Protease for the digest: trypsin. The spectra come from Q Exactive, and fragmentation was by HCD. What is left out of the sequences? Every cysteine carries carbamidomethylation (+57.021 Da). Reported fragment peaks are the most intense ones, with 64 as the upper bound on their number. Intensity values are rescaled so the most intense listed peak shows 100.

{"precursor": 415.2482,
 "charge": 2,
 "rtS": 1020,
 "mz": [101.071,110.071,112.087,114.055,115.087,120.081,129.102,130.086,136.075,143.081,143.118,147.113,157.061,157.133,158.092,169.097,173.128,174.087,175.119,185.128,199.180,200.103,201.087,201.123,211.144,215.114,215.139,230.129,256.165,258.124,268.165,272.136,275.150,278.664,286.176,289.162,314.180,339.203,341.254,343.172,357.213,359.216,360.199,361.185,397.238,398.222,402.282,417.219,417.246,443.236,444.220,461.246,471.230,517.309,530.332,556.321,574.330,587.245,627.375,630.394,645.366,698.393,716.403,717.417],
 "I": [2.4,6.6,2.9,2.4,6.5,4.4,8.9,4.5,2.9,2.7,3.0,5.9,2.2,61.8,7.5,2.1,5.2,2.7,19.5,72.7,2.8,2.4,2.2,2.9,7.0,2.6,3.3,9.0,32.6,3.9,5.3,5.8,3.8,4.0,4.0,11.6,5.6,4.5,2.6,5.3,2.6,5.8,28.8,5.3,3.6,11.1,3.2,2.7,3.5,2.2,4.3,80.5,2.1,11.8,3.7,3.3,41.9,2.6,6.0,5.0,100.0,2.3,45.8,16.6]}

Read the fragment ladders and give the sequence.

Neutral precursor mass: 828.482 Da, from m/z 415.2482 at charge 2+.

y series read C-terminus first; origin at water plus a proton (19.018):
y1 175.119: +156.101 = R
y(n) 289.162: +114.043 = possibly N, or G + G
y(n) 360.199: +71.037 = A
y(n) 461.246: +101.047 = T
y(n) 574.330: +113.084 = L/I
y(n) 645.366: +71.036 = A
y(n) 716.403: +71.037 = A
From the end of the y ladder to the whole peptide (MH+): 113.09 = L/I

b ions read from the N-terminal end; the starting point is a proton (1.007):
b2 185.128: +184.121 = a gap, perhaps A + L/I
b3 256.165: +71.037 = A

Together the steps give LAALTA(114.043 Da)R, with each open stretch written as its mass. Read L as L or I.

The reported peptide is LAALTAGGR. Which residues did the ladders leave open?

114.043 = GG (calculated 114.043)
Calculated mass 828.482 Da; observed 828.482 Da.

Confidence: very strong
Ions assigned: 175.119 [y1] | 289.162 [y3] | 360.199 [y4] | 461.246 [y5] | 574.330 [y6] | 645.366 [y7] | 716.403 [y8] | 185.128 [b2] | 256.165 [b3] | 158.092 [y1-NH3] | 215.114 [y2-NH3] | 272.136 [y3-NH3] | 343.172 [y4-NH3] | 443.236 [y5-H2O] | 444.220 [y5-NH3] | 556.321 [y6-H2O] | 278.664 [y6-H2O(2+)] | 314.180 [y7-H2O(2+)] | 698.393 [y8-H2O] | 157.133 [a2] | 115.087 [internal AA-CO] | 143.081 [internal AA] | 215.139 [internal LT] | 268.165 [internal ALT-H2O] | 286.176 [internal ALT] | 357.213 [internal AALT] | 112.087 [immonium R-NH3]